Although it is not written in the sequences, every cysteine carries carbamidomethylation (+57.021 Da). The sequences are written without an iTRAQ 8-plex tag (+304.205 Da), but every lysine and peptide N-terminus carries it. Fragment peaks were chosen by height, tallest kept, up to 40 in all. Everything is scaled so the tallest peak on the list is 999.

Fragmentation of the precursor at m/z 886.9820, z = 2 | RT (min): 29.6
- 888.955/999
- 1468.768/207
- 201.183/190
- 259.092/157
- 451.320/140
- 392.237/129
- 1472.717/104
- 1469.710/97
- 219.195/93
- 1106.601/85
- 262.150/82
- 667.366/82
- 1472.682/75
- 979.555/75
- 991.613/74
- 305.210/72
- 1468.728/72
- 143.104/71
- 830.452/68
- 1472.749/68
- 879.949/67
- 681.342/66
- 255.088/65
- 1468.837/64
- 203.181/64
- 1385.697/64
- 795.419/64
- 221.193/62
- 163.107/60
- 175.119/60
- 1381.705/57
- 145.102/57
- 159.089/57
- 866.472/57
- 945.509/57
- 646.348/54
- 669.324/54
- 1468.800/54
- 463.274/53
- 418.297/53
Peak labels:
mz,ion
175.119,y1
262.150,y2
681.342,y5
1106.601,y9
1381.705,y12
392.237,b1
463.274,b2
667.366,b4
795.419,b5
866.472,b6
979.555,b7
305.210,cleaved tag
Best match: SAGFQALIQYQSR (0.99)
Modified residues: only the fixed ones; Precursor mass error: -1.7 ppm; Share of listed intensity explained: 21%; Bond coverage: 9 of 12; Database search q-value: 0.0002; Measured neutral mass: 1771.949 Da; Stretches of unproven order: G3-F4, Q9-Q11

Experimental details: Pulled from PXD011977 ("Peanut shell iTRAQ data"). The origin of the sample is Arachis hypogaea. The sample: run type: fraction series; material: shell; extract: high-pH reversed-phase peptide fraction; itraq channels: mixed treatment conditions. Protease used: trypsin. Acquisition was done on TripleTOF 5600.